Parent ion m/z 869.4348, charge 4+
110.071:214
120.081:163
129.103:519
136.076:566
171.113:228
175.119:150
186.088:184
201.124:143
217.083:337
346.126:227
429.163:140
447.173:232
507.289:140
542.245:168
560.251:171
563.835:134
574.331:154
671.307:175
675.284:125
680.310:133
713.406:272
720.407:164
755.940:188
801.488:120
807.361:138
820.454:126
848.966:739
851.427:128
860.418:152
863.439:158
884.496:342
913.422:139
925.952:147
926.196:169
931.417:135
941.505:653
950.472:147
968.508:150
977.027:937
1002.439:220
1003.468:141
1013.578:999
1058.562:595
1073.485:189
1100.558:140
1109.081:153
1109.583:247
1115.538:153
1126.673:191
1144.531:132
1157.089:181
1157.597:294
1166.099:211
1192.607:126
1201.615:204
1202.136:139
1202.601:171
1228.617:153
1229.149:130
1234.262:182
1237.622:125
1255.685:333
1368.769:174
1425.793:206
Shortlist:
- TDETLDQGAAAANTYANAGEAALEIPDKVATLNR (99%)
Mods: none
Monoisotopic mass: 3473.6910 Da
Cleavages seen: 25 of 33
Protein's organism: Methanococcus maripaludis
Measured neutral mass: 3473.710 Da
Assignments: 136.076 -> Imm-Y, 171.113 -> internal-VA, 175.119 -> y1+, 186.088 -> internal-QG, 217.083 -> b2+, 346.126 -> b3+, 429.163 -> b4-H2O+, 447.173 -> b4+, 507.289 -> y9++, 542.245 -> b5-H2O+, 560.251 -> b5+, 563.835 -> y10++, 574.331 -> y5+, 675.284 -> b6+, 720.407 -> y13++, 755.940 -> y14++, 801.488 -> y7+, 820.454 -> y15++, 848.966 -> y16++, 884.496 -> y17++, 931.417 -> b9+, 941.505 -> y18++, 968.508 -> y19-NH3++, 977.027 -> y19++, 1002.439 -> b10+, 1013.578 -> y9+, 1058.562 -> y20++, 1073.485 -> b11+, 1100.558 -> y21-NH3++, 1109.081 -> y21++, 1109.583 -> y21++ iso1, 1126.673 -> y10+, 1144.531 -> b12+, 1157.089 -> y22-H2O++, 1157.597 -> y22-NH3++, 1166.099 -> y22++, 1192.607 -> y23-H2O++, 1201.615 -> y23++, 1228.617 -> y24-NH3++, 1255.685 -> y11+, 1368.769 -> y12+

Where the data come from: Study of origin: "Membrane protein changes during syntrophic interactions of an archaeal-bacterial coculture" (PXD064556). Species in the dataset: Nitratidesulfovibrio vulgaris str. Hildenborough and Methanococcus maripaludis S2. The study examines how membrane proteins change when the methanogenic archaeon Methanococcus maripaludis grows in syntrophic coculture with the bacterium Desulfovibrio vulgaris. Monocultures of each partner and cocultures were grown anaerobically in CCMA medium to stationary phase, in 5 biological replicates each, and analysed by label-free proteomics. Experimental condition: treatment: monoculture; material: whole cells; medium: CCMA medium, anaerobic, 37 °C; time: stationary phase. Enzyme: trypsin. The mass spectrometer used was Orbitrap Exploris 480, with HCD as the fragmentation method.